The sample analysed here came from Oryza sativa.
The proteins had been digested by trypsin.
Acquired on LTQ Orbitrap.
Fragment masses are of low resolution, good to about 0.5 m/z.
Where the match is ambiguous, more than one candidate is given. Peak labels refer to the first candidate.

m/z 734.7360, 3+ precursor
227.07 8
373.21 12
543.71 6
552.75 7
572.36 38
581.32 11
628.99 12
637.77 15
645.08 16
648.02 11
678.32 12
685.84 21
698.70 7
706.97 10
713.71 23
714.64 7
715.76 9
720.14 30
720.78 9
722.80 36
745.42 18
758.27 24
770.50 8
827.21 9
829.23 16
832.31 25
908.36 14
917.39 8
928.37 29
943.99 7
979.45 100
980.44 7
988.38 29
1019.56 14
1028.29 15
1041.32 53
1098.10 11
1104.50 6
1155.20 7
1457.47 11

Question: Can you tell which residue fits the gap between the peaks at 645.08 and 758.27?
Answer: The peaks are 113.19 apart, matching leucine or isoleucine (L/I) with residue mass 113.08.

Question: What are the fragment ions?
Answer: y(6) 648.02, y(7)^2 +P 373.21, y(8) +S 832.31, y(11) +GNT 1104.50, y(11)^2 552.75, y(12)^2 +G 581.32, y(13)^2 +L 637.77, y(15)^2 +AV 722.80, y(18)^2 +YLL 917.39, y(20)^2 +AA 988.38, b(2) +LI 227.07, b(6) 645.08, b(7) +L 758.27, b(8) +A 829.23, b(9) +V 928.37, b(10) +L 1041.32, b(14)^2 685.84, b(15) +S 1457.47, b(21)^2 1028.29, y(11)-H2O^2 543.71, y(14)-H2O^2 678.32, y(15)-H2O^2 713.71, y(18)-H2O^2 908.36, y(19)-H2O^2 943.99, y(20)-H2O^2 979.45, b(15)-H2O^2 720.14, b(21)-H2O^2 1019.56, y(12)-H2O^2 or y(12)-NH3^2 572.36, y(17)-NH3^2 or y(17)-H2O^2 827.21

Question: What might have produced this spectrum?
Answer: LIAAYLLAVLGGNTSPSADDIK
Chance of being right: 0.99
Competing matches: nothing close

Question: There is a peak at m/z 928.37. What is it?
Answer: The ion b(9) gives the peak at m/z 928.37; it corresponds to the first 9 residues (LIAAYLLAV), charge 1+.